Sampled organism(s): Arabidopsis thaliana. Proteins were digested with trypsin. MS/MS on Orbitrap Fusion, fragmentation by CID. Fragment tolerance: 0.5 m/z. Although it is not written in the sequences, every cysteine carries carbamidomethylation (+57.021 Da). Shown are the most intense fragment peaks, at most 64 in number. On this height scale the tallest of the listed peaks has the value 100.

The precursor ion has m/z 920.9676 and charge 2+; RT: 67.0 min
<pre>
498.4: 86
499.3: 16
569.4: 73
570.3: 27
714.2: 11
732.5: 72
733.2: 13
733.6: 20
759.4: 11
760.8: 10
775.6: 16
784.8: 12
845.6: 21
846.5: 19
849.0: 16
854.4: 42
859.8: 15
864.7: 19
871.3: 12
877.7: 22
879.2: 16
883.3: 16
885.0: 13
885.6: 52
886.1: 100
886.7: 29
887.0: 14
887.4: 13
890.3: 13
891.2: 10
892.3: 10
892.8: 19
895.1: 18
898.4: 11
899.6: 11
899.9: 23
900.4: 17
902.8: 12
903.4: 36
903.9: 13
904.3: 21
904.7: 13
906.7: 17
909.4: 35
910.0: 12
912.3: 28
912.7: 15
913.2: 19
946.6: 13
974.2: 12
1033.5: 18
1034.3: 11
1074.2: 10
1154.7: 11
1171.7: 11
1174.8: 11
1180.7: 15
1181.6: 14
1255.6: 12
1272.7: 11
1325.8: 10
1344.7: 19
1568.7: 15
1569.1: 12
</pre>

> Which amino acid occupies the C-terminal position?
Arginine (R)

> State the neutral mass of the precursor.
Applying (m/z − 1.00728) × 2 yields 1839.921 Da.

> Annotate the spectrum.
- y4, 498.4
- y5, 569.4
- y6, 732.5
- y7, 845.6
- y8, 946.6
- y9, 1033.5
- y10, 1180.7
- y15^2+, 864.7
- b11, 1272.7
- b11-NH3, 1255.6
- y4 isotope, 499.3
- y5 isotope, 570.3
- y10 isotope, 1181.6

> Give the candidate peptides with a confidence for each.
ICTGNDFSTLYAPLIR - 99%